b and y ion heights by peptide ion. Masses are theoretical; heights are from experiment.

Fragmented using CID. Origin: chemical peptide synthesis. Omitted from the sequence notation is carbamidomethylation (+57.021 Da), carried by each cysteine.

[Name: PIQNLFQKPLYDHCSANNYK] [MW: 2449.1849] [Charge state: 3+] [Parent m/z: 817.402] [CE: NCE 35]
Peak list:
[305.15, 0.2] y5++,[310.18, 6.5] y2
[339.20, 18.8] b3,[424.22, 5.3] y3
[428.68, 0.8] y7++,[453.25, 10.2] b4
[485.28, 2.0] b8++,[497.21, 35.9] y8++
[538.26, 16.3] y4,[554.73, 4.9] y9++
[566.33, 24.0] b5,[590.35, 1.0] b10++
[609.30, 4.8] y5,[636.26, 11.8] y10++
[692.80, 7.7] y11++,[696.33, 27.0] y6
[713.40, 12.0] b6,[729.39, 13.6] b12++
[741.33, 100.0] y12++,[797.92, 11.9] b13++
[805.38, 37.0] y13++,[841.46, 11.7] b7
[856.36, 31.0] y7,[869.40, 17.7] y14++
[877.94, 10.8] b14++,[921.45, 1.8] b15++
[942.94, 95.5] y15++,[956.97, 3.5] b16++
[969.55, 9.3] b8,[993.42, 24.8] y8
[999.48, 28.4] y16++,[1013.99, 8.8] b17++
[1066.60, 1.7] b9,[1071.02, 28.6] b18++
[1108.45, 12.6] y9,[1120.53, 76.7] y18++
[1152.55, 21.8] b19++,[1177.07, 4.7] y19++
[1179.69, 5.0] b10,[1271.51, 6.7] y10
[1342.75, 3.1] b11,[1384.59, 1.7] y11
[1457.78, 11.5] b12,[1481.65, 18.5] y12
[1594.84, 0.9] b13,[1609.74, 1.1] y13
[1737.80, 0.4] y14

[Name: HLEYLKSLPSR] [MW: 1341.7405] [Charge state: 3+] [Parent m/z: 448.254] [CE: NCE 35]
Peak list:
[126.08, 0.1] b2++,[131.58, 0.1] y2++
[175.12, 4.2] y1,[180.11, 4.2] y3++
[236.65, 0.7] y4++,[251.15, 16.0] b2
[262.15, 1.9] y2,[272.13, 0.3] b4++
[280.16, 0.6] y5++,[328.67, 0.3] b5++
[344.21, 8.3] y6++,[359.20, 70.5] y3
[380.19, 5.6] b3,[392.72, 1.8] b6++
[400.75, 2.2] y7++,[436.24, 10.8] b7++
[472.29, 27.3] y4,[482.28, 8.5] y8++
[492.78, 17.9] b8++,[541.31, 11.3] b9++
[543.26, 19.4] b4,[546.81, 13.9] y9++
[559.32, 100.0] y5,[584.82, 0.9] b10++
[603.35, 19.9] y10++,[656.34, 62.4] b5
[687.41, 9.4] y6,[784.44, 10.2] b6
[800.50, 0.9] y7,[871.47, 0.4] b7
[963.56, 0.2] y8,[984.55, 0.1] b8

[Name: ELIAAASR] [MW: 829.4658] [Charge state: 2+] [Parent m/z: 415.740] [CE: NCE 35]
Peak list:
[175.12, 3.5] y1,[202.62, 0.6] y4++
[238.13, 0.4] y5++,[243.13, 13.7] b2
[262.15, 51.4] y2,[294.68, 20.3] y6++
[333.19, 100.0] y3,[351.22, 0.5] y7++
[356.22, 11.1] b3,[404.23, 59.2] y4
[427.26, 2.3] b4,[475.26, 65.3] y5
[498.29, 3.2] b5,[569.33, 1.5] b6
[588.35, 23.9] y6,[656.36, 0.6] b7
[701.43, 0.3] y7

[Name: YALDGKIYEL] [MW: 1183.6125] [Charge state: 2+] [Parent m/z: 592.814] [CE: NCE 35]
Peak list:
[235.11, 53.7] b2,[261.14, 11.0] y2
[324.67, 0.1] b6++,[333.20, 0.3] y5++
[348.19, 16.9] b3,[361.71, 0.8] y6++
[381.21, 0.6] b7++,[419.22, 0.3] y7++
[424.21, 13.1] y3,[463.22, 35.3] b4
[475.76, 26.5] y8++,[511.28, 1.6] y9++
[520.24, 5.8] b5,[527.27, 100.0] b9++
[537.29, 15.5] y4,[648.34, 8.1] b6
[665.39, 3.9] y5,[722.41, 37.8] y6
[761.42, 26.2] b7,[837.44, 65.8] y7
[924.48, 50.2] b8,[950.52, 97.7] y8
[1021.56, 6.7] y9,[1053.53, 48.5] b9

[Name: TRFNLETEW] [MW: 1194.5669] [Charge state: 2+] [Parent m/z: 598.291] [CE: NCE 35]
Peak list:
[205.10, 27.8] y1,[258.16, 4.1] b2
[260.14, 0.1] b4++,[334.14, 6.3] y2
[381.20, 0.3] b6++,[405.22, 1.6] b3
[431.72, 1.2] b7++,[435.19, 16.5] y3
[496.25, 14.7] b8++,[519.27, 5.7] b4
[564.23, 12.7] y4,[632.35, 23.7] b5
[677.31, 4.0] y5,[761.39, 40.7] b6
[791.36, 0.7] y6,[862.44, 25.1] b7
[938.43, 6.4] y7,[991.48, 100.0] b8
[1094.53, 0.1] y8